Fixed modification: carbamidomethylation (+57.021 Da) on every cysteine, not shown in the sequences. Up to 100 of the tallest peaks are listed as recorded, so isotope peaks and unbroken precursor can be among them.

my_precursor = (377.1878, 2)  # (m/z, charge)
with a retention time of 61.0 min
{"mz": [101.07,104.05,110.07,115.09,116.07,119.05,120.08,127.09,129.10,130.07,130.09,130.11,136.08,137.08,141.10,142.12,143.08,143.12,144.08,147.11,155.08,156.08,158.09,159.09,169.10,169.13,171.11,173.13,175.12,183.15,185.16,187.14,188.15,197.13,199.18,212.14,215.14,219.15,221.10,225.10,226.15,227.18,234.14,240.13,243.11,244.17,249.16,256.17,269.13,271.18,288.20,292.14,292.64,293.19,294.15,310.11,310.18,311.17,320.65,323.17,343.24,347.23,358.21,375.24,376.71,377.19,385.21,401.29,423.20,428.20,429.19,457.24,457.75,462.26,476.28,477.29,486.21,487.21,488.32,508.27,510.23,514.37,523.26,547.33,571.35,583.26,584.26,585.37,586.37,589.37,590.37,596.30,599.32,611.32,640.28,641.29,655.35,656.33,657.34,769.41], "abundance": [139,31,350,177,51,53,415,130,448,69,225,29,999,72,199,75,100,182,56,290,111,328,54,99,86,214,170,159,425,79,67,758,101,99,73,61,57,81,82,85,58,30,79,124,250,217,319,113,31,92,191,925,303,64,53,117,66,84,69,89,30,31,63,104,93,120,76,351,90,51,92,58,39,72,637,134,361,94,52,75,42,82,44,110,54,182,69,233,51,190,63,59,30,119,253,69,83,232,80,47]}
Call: LGPGWSH
Confidence in the match: firm
Other possibilities: none
Molecular formula: C35H48N10O9 | Intensity explained: 27% | Cleavage: one end was not made by the enzyme | Stretches of unproven order: none
Peak assignments:
- 110.07: immonium H
- 143.12: a2
- 156.08: y1
- 159.09: immonium W
- 171.11: b2
- 225.10: y2-H2O
- 243.11: y2
- 292.14: y5²⁺
- 292.64: y5²⁺ isotope
- 320.65: y6²⁺
- 377.19: precursor²⁺
- 428.20: internal-PGWS
- 429.19: y3
- 486.21: y4
- 487.21: y4 isotope
- 583.26: y5
- 584.26: y5 isotope
- 640.28: y6
- 641.29: y6 isotope

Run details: Conditions of this sample: organism: Gallus gallus; fraction: high-pH fraction 7. Peptides were generated by digestion with trypsin. Acquisition: HCD on Q Exactive.